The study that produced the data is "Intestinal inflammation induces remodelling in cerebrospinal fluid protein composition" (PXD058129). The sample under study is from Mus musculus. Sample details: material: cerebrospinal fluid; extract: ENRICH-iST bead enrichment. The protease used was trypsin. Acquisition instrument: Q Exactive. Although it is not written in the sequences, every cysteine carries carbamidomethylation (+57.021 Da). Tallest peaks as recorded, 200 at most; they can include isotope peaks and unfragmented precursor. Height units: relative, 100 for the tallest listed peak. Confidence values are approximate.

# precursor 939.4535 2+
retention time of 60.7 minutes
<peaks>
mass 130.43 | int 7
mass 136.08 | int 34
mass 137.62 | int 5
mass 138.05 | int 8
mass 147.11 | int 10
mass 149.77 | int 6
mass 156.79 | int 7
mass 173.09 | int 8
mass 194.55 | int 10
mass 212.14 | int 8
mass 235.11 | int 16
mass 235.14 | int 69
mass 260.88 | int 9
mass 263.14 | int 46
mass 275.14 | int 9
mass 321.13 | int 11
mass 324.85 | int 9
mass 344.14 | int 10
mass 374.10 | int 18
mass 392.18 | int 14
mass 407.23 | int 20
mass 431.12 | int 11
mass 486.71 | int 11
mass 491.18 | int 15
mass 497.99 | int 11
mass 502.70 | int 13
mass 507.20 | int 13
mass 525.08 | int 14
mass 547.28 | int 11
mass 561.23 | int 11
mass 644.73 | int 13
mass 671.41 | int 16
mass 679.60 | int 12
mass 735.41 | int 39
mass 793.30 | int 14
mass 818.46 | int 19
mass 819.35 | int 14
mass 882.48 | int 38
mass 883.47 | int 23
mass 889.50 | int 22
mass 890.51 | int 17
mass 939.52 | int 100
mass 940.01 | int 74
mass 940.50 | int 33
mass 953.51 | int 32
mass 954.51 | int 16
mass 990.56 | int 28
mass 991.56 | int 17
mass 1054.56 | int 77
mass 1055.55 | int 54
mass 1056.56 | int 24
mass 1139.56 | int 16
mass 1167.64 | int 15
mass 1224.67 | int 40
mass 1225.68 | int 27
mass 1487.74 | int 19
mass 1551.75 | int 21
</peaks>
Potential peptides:
  YVEDM[Oxidation]GLTAFTNLM[Oxidation]IK	0.99
Modified residues: oxidation on M5 and oxidation on M14
Chemical formula: C83H132N18O27S2
Calculated mass: 1876.8951 Da
Precursor mass error: -1.4 ppm
Cleavages seen: 11 of 15
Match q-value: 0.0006
Protein match: Murinoglobulin-1 (Mug1, P28665)
Location: 660-675
Species: Mus musculus
Neutral mass: 1876.892 Da
Stretches of unproven order: Y1-V2, T11-L13, M14-I15
Peak identities: y9 (1054.56), a2 (235.14), b2 (263.14), y11 (1224.67), y6 (735.41), y7 (882.48), Imm-Y (136.08), y8 (953.51), y9-64 (990.56), y11 13C (1225.68), y3 (407.23), y9-64 13C (991.56), y8 13C (954.51), y6-64 (671.41), y10 (1167.64), internal VEDM[Oxidation] (491.18), b3 (392.18), b4 (507.20), y1 (147.11), internal VED (344.14), internal TA (173.09)